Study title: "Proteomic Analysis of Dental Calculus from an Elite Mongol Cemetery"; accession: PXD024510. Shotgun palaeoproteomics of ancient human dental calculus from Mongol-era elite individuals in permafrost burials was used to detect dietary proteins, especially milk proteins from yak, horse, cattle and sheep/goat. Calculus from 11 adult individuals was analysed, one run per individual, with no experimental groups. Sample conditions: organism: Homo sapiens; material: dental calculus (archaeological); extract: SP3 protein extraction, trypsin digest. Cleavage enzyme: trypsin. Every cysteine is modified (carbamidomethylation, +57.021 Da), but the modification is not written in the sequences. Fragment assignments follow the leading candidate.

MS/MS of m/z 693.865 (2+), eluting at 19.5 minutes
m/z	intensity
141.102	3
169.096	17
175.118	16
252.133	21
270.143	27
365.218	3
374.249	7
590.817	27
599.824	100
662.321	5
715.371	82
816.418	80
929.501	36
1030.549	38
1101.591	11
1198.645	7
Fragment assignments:
141.102 → PA-CO internal
169.096 → PA internal
175.118 → y1
252.133 → PAT-H2O internal
270.143 → PAT internal
374.249 → y3
590.817 → y11-H2O^2
599.824 → y11^2
715.371 → y6
816.418 → y7
929.501 → y8
1030.549 → y9
1101.591 → y10
1198.645 → y11
Likeliest peptide: TSPATITPEDAKR
P(correct): 0.99
Molecular formula: C58H99N17O22; Theoretical neutral mass: 1385.7151 Da; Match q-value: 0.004; Precursor neutral mass: 1385.715 Da; Order not fixed by the main ion series: T1-S2, P8-D10, A11-K12